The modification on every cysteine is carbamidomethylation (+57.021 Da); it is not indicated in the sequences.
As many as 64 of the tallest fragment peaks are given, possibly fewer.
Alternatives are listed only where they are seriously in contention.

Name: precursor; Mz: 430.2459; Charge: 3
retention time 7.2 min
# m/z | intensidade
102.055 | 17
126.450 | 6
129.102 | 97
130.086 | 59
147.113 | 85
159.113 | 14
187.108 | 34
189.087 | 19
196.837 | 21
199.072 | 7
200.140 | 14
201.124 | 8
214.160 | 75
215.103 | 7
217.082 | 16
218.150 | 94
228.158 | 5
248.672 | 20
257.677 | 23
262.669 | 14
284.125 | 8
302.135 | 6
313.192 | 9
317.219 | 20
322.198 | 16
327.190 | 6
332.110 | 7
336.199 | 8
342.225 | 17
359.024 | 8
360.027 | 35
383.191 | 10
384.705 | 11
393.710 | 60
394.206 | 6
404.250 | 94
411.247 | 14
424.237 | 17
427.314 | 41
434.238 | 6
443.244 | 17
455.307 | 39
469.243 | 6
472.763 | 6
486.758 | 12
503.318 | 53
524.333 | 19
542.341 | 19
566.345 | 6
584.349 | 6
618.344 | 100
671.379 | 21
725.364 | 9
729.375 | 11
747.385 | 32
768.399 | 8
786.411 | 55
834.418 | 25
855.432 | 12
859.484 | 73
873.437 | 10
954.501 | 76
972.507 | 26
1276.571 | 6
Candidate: RKGLSEDVSVAK, 99%
Modifications: none; Calculated mass: 1287.7147 Da; Precursor mass error: +0.9 ppm; Matched intensity: 78%; Backbone bonds with an ion: 9 of 11; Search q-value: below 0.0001; Order not fixed by the main ion series: R1-G3
Fragment matches:
m/z 618.344: y6+
m/z 129.102: y1-H2O+
m/z 404.250: y4+
m/z 218.150: y2+
m/z 147.113: y1+
m/z 954.501: b9-H2O+
m/z 393.710: b7++
m/z 130.086: y1-NH3+
m/z 786.411: b7+
m/z 503.318: y5+
m/z 427.314: a4+
m/z 455.307: b4+
m/z 187.108: int. VS
m/z 747.385: y7+
m/z 972.507: b9+
m/z 834.418: y8+
m/z 671.379: b6+
m/z 317.219: y3+
m/z 524.333: b5-H2O+
m/z 189.087: int. SE-CO
m/z 542.341: b5+
m/z 443.244: b8++
m/z 342.225: b3+
m/z 102.055: immonium E
m/z 424.237: precursor-H2O+++
m/z 217.082: int. SE
m/z 262.669: b5-H2O++
m/z 200.140: y2-H2O+
m/z 159.113: y3++
m/z 486.758: b9++
m/z 384.705: b7-H2O++
m/z 729.375: y7-H2O+
m/z 768.399: b7-H2O+
m/z 284.125: int. DVS-H2O
m/z 336.199: b6++
m/z 201.124: y2-NH3+
m/z 199.072: int. SE-H2O
m/z 332.110: int. SED
m/z 215.103: int. DV
m/z 434.238: b8-H2O++
m/z 302.135: int. DVS
m/z 327.190: b6-H2O++
m/z 228.158: b4++

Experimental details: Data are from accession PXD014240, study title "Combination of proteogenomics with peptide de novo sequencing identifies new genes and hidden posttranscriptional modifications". Species: Sordaria macrospora. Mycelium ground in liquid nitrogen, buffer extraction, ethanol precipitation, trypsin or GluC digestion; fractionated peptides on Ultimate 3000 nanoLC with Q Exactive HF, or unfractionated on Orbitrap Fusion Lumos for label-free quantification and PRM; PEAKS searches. Experimental condition: strain: R19027 (wild type); genotype: wild type; genome: PRJNA391581; material: mycelium; time: 7 days; medium: BMM liquid medium; method: trypsin digestion, pH 8. Digestion enzyme: trypsin.